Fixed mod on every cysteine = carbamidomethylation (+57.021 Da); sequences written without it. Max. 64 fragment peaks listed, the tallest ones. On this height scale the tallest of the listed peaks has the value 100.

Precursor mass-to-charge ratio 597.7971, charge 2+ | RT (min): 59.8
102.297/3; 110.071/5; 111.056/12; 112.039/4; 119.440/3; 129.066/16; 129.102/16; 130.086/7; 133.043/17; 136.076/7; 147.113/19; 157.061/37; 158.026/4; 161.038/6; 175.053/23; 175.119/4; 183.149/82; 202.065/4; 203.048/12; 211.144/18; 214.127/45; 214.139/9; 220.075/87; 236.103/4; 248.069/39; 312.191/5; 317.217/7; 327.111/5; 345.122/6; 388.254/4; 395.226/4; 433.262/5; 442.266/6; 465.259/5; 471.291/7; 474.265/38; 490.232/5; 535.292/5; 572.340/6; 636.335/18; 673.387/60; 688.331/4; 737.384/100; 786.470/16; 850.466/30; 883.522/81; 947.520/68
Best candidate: CSPITTM(ox)AGIK (almost certain)
Modified residues: oxidation on M7
Formula: C49H87N13O17S2
Calculated mass: 1193.5784 Da
Share of listed intensity explained: 79%
Bonds covered: 8 of 10
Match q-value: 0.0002
Order not shown by the fragments: C1-S2, G9-I10
Peak annotations:
y7	737.384
a2	220.075
internal PI-28	183.149
y9-64	883.522
y9	947.520
y7-64	673.387
b2	248.069
y9^2+	474.265
y8	850.466
y1	147.113
internal PI	211.144
y6	636.335
a1	133.043
internal AG	129.066
y1-18	129.102
y8-64	786.470
y5-64	471.291
y1-17	130.086
y3	317.217
y6-64	572.340
y9-64^2+	442.266
b3	345.122
y5	535.292
b3-18	327.111
internal PIT	312.191
y9-18^2+	465.259
y4	388.254

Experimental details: Experimental condition: organism: microbial mat metagenome (Epsilon- and Gammaproteobacteria); material: filamentous microbial biofilm; setting: shallow-water marine gas vent, about 3 m depth; extract: total protein, Laemmli buffer and urea, in-gel trypsin digest; method: label-free nanoLC-MS/MS, C18, Q Exactive HF, data-dependent acquisition. enzyme=trypsin.